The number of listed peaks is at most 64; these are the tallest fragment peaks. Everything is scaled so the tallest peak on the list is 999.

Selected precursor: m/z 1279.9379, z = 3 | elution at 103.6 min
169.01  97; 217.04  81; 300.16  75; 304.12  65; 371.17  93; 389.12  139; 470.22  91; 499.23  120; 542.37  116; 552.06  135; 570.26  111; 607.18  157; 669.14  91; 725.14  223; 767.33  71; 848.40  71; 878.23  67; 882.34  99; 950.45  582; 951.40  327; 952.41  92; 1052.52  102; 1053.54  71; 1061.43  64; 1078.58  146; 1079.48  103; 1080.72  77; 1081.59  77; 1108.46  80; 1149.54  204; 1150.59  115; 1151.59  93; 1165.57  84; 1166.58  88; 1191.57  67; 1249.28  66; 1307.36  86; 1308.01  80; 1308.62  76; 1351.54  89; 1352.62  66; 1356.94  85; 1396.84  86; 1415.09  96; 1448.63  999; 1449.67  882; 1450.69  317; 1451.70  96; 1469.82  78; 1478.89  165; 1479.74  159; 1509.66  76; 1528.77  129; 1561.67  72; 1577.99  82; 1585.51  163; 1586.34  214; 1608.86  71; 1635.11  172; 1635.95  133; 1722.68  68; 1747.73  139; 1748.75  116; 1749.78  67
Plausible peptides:
1. DTCSYVNVEDVSGAISHLSLGEIPAMAQPFVSSEER | 90%
Modifications: none
Matched intensity: 63%
Backbone bonds with an ion: 14 of 35
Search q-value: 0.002
Protein's organism: Homo sapiens
Measured neutral mass: 3836.792 Da
Peak labels: 304.12 y2 | 607.18 y5 | 950.45 y8 | 1078.58 y9 | 1149.54 y10 | 1448.63 y13 | 725.14 y13^2 | 1561.67 y14 | 1747.73 y16 | 1307.36 y25^2 | 1356.94 y26^2 | 1478.89 y28^2 | 1585.51 y30^2 | 1635.11 y31^2 | 217.04 b2 | 570.26 b5 | 669.14 b6 | 882.34 b8 | 1061.43 y9-NH3 | 1469.82 y28-H2O^2 | 389.12 b4-H2O | 552.06 b5-H2O | 1108.46 b10-H2O | 1351.54 y12 or b13-H2O | 951.40 y8 M+1 | 1079.48 y9 M+1 | 1150.59 y10 M+1 | 1449.67 y13 M+1 | 1748.75 y16 M+1

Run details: The material is from Homo sapiens. The sample: material: skeletal muscle biopsy; clinical group: healthy (no neuromuscular disorder); extract: whole tissue protein lysate, tryptic digest. Proteins were cut into peptides with trypsin. Acquisition: HCD on Orbitrap Fusion Lumos. MS2 resolution: low (0.5 m/z tolerance).